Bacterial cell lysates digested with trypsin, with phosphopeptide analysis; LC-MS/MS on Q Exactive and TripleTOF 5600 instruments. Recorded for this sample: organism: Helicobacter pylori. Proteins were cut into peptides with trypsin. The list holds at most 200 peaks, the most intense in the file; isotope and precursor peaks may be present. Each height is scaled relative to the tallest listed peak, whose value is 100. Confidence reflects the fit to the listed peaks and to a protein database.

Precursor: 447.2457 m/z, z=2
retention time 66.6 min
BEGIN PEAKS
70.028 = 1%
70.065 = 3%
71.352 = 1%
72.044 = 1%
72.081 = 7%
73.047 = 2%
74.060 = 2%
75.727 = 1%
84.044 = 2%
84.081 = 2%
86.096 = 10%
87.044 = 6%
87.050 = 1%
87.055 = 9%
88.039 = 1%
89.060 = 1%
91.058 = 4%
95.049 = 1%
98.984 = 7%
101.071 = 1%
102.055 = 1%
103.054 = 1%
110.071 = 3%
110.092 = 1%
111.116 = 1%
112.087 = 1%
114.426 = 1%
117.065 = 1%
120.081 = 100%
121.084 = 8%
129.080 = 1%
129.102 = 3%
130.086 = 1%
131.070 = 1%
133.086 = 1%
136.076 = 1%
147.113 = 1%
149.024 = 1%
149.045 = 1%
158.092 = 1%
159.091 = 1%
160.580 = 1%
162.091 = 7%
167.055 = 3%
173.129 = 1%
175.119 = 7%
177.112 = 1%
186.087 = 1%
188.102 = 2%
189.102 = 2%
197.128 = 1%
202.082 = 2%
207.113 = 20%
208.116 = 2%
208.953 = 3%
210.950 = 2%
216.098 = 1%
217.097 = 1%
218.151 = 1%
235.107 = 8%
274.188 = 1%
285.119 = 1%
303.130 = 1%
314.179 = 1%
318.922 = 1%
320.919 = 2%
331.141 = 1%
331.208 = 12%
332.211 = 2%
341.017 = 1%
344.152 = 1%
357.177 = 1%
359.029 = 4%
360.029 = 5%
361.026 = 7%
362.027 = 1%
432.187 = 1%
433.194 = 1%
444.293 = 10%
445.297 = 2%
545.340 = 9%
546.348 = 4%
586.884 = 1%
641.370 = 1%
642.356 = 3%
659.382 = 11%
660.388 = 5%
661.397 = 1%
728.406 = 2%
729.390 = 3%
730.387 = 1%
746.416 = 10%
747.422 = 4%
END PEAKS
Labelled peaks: immonium V (72.081), immonium T (74.060), immonium L/I (86.096), immonium N (87.055), immonium R-NH3 (112.087), immonium F (120.081), immonium F M+1 (121.084), y1-NH3 (158.092), y1 (175.119), int NT-CO (188.102), int SN (202.082), a2 (207.113), a2 M+1 (208.116), int NT (216.098), b2-H2O (217.097), b2 (235.107), y2 (274.188), int SNT-H2O (285.119), int SNT (303.130), y3-NH3 (314.179), b3-H2O (331.141), y3 (331.208), y3 M+1 (332.211), b4-H2O (432.187), b4-H2O M+1 (433.194), y4 (444.293), y4 M+1 (445.297), y5 (545.340), y5 M+1 (546.348), y6-H2O (641.370), y6-NH3 (642.356), y6 (659.382), y6 M+1 (660.388), y6 M+2 (661.397), y7-H2O (728.406), y7-NH3 (729.390), y7 (746.416), y7 M+1 (747.422)
ID: FSNTLGVR (confidence 0.99)
Formula: C39H64N12O12 | Mass error: +0.2 ppm | Bond coverage: 7 of 7 | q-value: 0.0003 | Protein match: Flagellin B (flaB, Q07911) | Location: 234-241 | Species: Helicobacter pylori